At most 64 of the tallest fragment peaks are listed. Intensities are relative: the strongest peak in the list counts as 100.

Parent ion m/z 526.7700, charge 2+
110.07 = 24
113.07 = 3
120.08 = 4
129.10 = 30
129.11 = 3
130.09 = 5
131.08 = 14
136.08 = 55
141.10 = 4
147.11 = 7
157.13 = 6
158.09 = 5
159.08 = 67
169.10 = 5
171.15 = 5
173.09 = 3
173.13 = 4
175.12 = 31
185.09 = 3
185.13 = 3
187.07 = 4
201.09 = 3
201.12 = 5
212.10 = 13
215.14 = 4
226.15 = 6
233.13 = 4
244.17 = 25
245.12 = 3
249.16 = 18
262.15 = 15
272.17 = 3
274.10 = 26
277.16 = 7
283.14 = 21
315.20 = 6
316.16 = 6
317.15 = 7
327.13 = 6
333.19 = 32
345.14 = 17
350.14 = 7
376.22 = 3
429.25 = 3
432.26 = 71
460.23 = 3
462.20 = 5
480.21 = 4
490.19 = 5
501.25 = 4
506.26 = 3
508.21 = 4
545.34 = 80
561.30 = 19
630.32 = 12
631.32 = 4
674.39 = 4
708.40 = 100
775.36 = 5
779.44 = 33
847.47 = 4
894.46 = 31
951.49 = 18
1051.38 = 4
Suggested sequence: TGN[Deamidated]AYIVASR (prob. 0.99)
Mods: deamidation on N3 | Theoretical neutral mass: 1051.5298 Da | Precursor mass error: -4.2 ppm | Bonds covered: 9 of 9
What each peak is: 708.40 y(6), 545.34 y(5), 432.26 y(4), 159.08 b(2), 136.08 Y immonium, 779.44 y(7), 333.19 y(3), 894.46 y(8), 175.12 y(1), 274.10 b(3), 951.49 y(9), 249.16 internal YI-28, 345.14 b(4), 262.15 y(2), 131.08 a(2), 350.14 internal N[Deamidated]AY, 277.16 internal YI, 317.15 a(4), 327.13 b(4)-18, 316.16 y(3)-17, 158.09 y(1)-17, 490.19 b(5)-18, 480.21 a(5), 508.21 b(5), 187.07 internal N[Deamidated]A, 376.22 internal YIV, 245.12 y(2)-17

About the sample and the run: The sample was taken from Homo sapiens. Frag. method: HCD.